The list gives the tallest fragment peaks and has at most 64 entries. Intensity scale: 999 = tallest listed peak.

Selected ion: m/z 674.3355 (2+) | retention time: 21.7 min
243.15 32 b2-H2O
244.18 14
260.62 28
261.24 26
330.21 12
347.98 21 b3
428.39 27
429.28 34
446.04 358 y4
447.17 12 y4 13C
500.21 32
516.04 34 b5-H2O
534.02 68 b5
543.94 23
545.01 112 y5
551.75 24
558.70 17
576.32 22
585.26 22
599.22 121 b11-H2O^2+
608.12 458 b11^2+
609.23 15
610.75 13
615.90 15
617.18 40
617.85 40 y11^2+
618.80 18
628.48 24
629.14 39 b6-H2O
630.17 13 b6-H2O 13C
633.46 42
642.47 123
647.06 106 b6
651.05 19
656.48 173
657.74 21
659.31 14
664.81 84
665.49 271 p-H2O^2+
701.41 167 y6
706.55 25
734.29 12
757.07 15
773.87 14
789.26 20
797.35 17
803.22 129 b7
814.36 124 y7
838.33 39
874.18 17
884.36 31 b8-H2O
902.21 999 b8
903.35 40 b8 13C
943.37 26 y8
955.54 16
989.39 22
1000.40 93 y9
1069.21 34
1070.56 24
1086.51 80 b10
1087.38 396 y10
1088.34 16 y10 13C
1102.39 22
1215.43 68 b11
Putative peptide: LM(+15.99)SGEIRVPSEN (99%)
Modifications: oxidation on M2; Theoretical neutral mass: 1346.6500 Da; Precursor error: +4.8 ppm; Share of listed intensity explained: 77%; Bonds covered: 10 of 11; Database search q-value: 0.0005; From protein: Type I restriction enzyme S subunit (C8U37_10868, A0A2T5IL04); Organism: Trichococcus patagoniensis; Precursor neutral mass: 1346.656 Da

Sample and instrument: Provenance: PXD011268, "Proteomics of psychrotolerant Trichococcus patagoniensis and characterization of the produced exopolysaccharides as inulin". The sample was obtained from Trichococcus patagoniensis. Recorded for this sample: strain: DSM 18806T; material: cells; treatment: growth at 0 °C; extract: French press lysate, in-gel tryptic digest; fraction: gel slice c. The protease used was trypsin. Fragmentation by CID; spectra measured on LTQ Orbitrap. The fragment scans are low resolution (about ±0.5 m/z).